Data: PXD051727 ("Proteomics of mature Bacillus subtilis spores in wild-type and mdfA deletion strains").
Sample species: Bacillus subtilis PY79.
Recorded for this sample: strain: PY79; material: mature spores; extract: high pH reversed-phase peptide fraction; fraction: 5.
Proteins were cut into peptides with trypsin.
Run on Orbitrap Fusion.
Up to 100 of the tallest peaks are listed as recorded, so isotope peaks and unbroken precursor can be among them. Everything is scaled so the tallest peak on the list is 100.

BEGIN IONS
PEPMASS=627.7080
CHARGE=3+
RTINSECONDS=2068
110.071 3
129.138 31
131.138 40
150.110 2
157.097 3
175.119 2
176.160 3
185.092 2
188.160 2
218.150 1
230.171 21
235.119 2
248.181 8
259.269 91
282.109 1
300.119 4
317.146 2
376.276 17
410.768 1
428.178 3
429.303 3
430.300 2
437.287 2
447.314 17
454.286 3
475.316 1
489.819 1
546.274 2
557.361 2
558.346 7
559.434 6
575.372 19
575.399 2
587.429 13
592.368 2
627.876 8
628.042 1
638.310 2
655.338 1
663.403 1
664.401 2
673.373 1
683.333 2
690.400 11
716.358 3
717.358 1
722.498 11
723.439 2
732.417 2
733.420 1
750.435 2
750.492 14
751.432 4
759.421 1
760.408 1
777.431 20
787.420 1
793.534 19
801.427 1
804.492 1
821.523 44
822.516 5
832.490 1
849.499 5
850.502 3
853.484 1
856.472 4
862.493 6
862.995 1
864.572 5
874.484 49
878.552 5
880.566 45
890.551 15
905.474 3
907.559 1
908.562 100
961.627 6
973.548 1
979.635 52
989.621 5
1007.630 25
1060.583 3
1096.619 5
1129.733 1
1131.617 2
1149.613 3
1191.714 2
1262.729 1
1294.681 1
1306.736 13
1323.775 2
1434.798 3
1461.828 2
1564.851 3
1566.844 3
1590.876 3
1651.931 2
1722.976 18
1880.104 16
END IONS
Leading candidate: [+229.1629]-K[+229.1629]YASVPSDQAK[+229.1629]
Estimated confidence: 99%
Alternatives: none found
PTMs: a TMT 6/10/11-plex tag on the N-terminus, a TMT 6/10/11-plex tag on K1 and a TMT 6/10/11-plex tag on K11
Monoisotopic mass: 1880.0976 Da
Precursor error: +2.4 ppm
Intensity explained: 70%
Backbone bonds with an ion: 10 of 10
Source protein: Acetyl-coenzyme A carboxylase carboxyl transferase subunit beta (accD, C0SP93)
Residues: 11-21
Species: Bacillus subtilis
Neutral mass: 1880.102 Da
Ion assignments:
tag reporter	129.138
tag reporter	131.138
PS-28 internal	157.097
PS internal	185.092
whole tag	230.171
PSD-18 internal	282.109
PSD internal	300.119
y_1	376.276
PSDQ internal	428.178
y_2-18	429.303
y_2	447.314
y_3-18	557.361
y_3-17	558.346
a_1	559.434
y_3	575.372
b_1	587.429
y_4-17	673.373
y_4	690.400
a_2	722.498
b_2	750.492
y_5-18	759.421
y_5-17	760.408
y_5	777.431
a_3	793.534
b_3	821.523
y_6-18	856.472
y_6	874.484
a_4	880.566
b_4-18	890.551
b_4	908.562
y_7	973.548
a_5	979.635
b_5-18	989.621
b_5	1007.630
y_8	1060.583
y_9	1131.617
b_7	1191.714
y_10	1294.681
b_8	1306.736
b_9	1434.798